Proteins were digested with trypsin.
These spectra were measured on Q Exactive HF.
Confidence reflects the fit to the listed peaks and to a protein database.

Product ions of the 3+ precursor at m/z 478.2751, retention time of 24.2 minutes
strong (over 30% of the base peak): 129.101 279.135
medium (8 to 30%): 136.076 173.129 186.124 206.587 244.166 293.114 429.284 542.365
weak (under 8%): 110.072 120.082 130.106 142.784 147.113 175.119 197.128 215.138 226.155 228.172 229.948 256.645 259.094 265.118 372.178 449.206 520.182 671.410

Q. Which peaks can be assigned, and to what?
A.
| m/z | ion |
|---|---|
| 129.101 | y_1-H2O |
| 130.106 | y_1-H2O isotope |
| 136.076 | imm(Y) |
| 147.113 | y_1 |
| 226.155 | y_2-H2O |
| 228.172 | b_2 |
| 244.166 | y_2 |
| 372.178 | ELE internal |
| 429.284 | y_4 |
| 542.365 | y_5 |
| 671.410 | y_6 |

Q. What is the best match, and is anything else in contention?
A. VKYELEEIGKPK
Reliability: confident, 99%

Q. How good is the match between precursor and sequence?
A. The deviation from the calculated m/z of 478.2731 is +4.3 ppm.

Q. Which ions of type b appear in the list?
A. b2.